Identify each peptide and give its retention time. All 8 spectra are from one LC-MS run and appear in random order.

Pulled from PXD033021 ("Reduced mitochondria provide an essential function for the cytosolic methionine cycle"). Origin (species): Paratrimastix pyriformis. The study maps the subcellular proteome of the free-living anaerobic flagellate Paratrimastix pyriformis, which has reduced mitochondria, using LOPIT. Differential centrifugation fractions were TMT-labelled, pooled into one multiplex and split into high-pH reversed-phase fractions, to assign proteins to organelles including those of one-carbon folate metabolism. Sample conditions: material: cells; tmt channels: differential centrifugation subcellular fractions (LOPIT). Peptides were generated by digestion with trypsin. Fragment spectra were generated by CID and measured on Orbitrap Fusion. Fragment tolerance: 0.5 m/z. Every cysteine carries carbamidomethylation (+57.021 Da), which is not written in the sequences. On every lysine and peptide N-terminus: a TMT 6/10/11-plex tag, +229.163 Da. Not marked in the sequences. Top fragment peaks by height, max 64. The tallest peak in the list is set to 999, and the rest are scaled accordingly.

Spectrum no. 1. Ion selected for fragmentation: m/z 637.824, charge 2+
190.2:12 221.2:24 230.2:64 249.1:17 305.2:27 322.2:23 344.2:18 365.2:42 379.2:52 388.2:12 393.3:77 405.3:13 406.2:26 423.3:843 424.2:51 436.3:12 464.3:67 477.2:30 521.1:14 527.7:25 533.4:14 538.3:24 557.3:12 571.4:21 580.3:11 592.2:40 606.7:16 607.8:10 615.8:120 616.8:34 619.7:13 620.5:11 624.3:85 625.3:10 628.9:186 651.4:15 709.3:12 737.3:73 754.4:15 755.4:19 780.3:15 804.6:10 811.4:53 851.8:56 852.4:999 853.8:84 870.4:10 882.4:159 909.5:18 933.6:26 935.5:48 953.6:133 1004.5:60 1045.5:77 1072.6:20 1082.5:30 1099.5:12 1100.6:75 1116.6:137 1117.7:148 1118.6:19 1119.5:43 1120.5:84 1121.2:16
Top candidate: YACLDTFR, probability 0.99
Peak assignments:
ion	m/z
y2-NH3	305.2
y2	322.2
a1	365.2
b1	393.3
y3	423.3
y3 13C	424.2
b2	464.3
y4	538.3
b3	624.3
b3 13C	625.3
prec-H2O 2+	628.9
b4	737.3
y6	811.4
b5	852.4
y7	882.4
b6-H2O	935.5
b6	953.6
b7-H2O	1082.5
b7	1100.6
Recorded at 88.4 min

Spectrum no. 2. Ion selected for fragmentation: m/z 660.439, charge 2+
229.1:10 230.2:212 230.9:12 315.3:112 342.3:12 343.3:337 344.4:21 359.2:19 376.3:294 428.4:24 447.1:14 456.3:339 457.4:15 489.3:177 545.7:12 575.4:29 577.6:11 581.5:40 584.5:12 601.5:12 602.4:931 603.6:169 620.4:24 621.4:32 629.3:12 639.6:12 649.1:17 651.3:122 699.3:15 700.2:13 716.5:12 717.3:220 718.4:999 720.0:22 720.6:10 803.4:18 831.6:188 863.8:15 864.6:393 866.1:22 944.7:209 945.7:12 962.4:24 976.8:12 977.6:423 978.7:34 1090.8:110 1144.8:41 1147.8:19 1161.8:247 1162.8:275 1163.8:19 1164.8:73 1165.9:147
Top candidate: LLFDLLK, probability 0.99
Peak assignments:
ion	m/z
a1	315.3
b1	343.3
y1	376.3
a2	428.4
b2	456.3
b2 13C	457.4
y2	489.3
a3	575.4
y3	602.4
y3 13C	603.6
prec-H2O 2+	651.3
y4	717.3
b4	718.4
b5	831.6
y5	864.6
b6	944.7
b6 13C	945.7
y6	977.6
y6 13C	978.7
Recorded at 155.9 min

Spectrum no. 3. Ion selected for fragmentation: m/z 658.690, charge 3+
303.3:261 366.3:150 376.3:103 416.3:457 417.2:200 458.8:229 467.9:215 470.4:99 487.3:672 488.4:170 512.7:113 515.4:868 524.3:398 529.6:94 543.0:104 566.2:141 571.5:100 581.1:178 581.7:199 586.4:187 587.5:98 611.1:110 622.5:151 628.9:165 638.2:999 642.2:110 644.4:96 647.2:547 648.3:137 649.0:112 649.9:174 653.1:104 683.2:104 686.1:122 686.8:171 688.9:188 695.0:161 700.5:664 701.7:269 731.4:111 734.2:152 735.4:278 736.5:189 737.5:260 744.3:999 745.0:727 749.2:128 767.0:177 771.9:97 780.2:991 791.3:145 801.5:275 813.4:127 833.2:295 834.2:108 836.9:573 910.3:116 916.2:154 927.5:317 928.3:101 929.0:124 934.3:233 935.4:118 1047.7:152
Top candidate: MEEDVTLNLNVALQR, probability 0.99
Peak assignments:
ion	m/z
y2	303.3
y3	416.3
y4	487.3
y4 13C	488.4
b7-H2O 2+	515.4
b7 2+	524.3
y10 2+	571.5
y5	586.4
b9 2+	638.2
b10 2+	695.0
y6	700.5
y6 13C	701.7
b11 2+	744.3
b12 2+	780.2
y7	813.4
b13 2+	836.9
y8	927.5
y8 13C	928.3
b6	934.3
b6 13C	935.4
b7	1047.7
Recorded at 128.1 min

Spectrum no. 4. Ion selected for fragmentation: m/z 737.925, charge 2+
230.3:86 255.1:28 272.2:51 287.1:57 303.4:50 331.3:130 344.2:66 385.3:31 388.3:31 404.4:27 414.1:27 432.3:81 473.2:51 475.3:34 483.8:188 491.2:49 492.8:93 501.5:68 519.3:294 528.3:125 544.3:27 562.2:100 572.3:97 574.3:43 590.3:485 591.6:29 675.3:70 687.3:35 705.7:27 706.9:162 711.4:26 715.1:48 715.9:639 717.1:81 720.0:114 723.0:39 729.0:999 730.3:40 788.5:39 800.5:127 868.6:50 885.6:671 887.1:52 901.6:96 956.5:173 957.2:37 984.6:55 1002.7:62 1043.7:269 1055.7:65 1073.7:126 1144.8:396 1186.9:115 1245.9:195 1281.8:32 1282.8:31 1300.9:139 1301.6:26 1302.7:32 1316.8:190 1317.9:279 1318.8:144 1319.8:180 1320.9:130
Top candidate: TTSAPLTTAINR, probability 0.99
Peak assignments:
ion	m/z
y2-NH3	272.2
a1	303.4
b1	331.3
y3-NH3	385.3
a2	404.4
b2	432.3
y4	473.2
b3-H2O	501.5
b3	519.3
a4	562.2
b4-H2O	572.3
y5	574.3
b4	590.3
b5	687.3
prec-H2O 2+	729.0
y7	788.5
b6	800.5
y8-NH3	868.6
y8	885.6
b7	901.6
y9	956.5
b8-H2O	984.6
b8	1002.7
y10	1043.7
b9-H2O	1055.7
b9	1073.7
y11	1144.8
b10	1186.9
b11	1300.9
Recorded at 73.8 min

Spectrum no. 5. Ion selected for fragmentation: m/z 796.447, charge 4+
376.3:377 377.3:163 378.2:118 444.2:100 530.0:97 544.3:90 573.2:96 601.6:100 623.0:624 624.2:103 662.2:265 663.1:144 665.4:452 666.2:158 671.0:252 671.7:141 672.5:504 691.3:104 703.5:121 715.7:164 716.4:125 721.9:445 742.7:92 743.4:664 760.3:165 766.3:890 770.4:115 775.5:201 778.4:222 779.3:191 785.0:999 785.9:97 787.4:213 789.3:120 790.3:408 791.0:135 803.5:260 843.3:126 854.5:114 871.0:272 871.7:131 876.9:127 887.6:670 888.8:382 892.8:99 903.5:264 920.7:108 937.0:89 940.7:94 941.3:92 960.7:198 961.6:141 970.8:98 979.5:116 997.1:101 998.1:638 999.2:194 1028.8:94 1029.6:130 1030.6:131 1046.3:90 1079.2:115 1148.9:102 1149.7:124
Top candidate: VDEVLGPFNELYFSVKPDEGIK, probability 0.99
Peak assignments:
ion	m/z
y1	376.3
b2	444.2
y7 2+	623.0
b4	672.5
b11 2+	721.9
y5	790.3
b12 2+	803.5
y11 2+ or y19 3+	871.0
b13 2+	876.9
y6	887.6
y6 13C	888.8
b14 2+	920.7
b16 2+	1148.9
Recorded at 156.4 min

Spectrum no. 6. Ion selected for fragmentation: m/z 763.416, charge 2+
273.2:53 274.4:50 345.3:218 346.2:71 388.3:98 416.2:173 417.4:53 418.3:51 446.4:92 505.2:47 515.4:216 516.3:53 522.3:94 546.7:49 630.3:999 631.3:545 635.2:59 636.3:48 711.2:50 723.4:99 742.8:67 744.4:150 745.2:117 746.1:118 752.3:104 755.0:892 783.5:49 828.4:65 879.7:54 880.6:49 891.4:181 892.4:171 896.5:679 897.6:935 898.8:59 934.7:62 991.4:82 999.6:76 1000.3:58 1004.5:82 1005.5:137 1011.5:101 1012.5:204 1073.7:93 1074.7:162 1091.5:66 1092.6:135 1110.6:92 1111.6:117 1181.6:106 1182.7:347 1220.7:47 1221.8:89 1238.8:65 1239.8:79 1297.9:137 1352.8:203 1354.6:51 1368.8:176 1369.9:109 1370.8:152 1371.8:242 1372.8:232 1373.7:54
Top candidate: DAVDNFLSFLR, probability 0.99
Peak assignments:
ion	m/z
b1	345.3
a2	388.3
b2	416.2
y4-NH3	505.2
b3	515.4
b3 13C	516.3
y4	522.3
b4	630.3
b4 13C	631.3
b5	744.4
b6	891.4
y7	896.5
b7	1004.5
y8	1011.5
b8	1091.5
y9-H2O	1092.6
y9	1110.6
y10	1181.6
b9-H2O	1220.7
b9	1238.8
Recorded at 157.0 min

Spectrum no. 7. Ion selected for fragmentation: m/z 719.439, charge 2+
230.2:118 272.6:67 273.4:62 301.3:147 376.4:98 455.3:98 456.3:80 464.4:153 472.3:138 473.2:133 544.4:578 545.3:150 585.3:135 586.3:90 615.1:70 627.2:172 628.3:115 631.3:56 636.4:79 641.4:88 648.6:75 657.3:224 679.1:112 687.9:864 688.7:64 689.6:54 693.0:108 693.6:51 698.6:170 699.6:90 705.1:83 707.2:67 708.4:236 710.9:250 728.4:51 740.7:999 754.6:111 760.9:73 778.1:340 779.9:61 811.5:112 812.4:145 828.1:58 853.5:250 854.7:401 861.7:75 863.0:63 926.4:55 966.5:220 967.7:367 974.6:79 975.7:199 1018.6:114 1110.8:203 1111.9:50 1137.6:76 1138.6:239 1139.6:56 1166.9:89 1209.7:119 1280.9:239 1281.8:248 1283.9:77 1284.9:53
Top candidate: AYYLILPSIR, probability 0.99
Peak assignments:
ion	m/z
a1	273.4
b1	301.3
y4-NH3	455.3
b2	464.4
y4	472.3
y5	585.3
b3	627.2
y6	698.6
y6 13C	699.6
b4	740.7
y7	811.5
b5	853.5
b6	966.5
y8	974.6
y9	1137.6
Recorded at 133.2 min

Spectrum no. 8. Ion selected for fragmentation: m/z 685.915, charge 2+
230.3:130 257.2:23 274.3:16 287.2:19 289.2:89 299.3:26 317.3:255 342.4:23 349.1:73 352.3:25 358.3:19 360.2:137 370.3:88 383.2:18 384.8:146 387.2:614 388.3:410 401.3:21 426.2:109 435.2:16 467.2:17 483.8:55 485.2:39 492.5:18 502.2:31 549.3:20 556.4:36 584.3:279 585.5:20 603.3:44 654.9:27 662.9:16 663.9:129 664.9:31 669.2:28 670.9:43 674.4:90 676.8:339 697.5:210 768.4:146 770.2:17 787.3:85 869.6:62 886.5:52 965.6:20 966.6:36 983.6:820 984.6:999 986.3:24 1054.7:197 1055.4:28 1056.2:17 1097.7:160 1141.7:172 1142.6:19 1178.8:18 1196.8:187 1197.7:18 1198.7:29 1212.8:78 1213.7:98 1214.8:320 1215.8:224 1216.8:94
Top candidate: SAPVLATDLVR, probability 0.99
Peak assignments:
ion	m/z
y2-NH3	257.2
y2	274.3
a1	289.2
b1	317.3
a2	360.2
b2-H2O or y3-NH3	370.3
y3	387.2
y4	502.2
a4	556.4
b4	584.3
y5	603.3
y6	674.4
prec-H2O 2+	676.8
b5	697.5
b6	768.4
y7	787.3
y8	886.5
y9-H2O	965.6
y9	983.6
b8	984.6
y10	1054.7
b9	1097.7
b10	1196.8
b10 13C	1197.7
Recorded at 99.3 min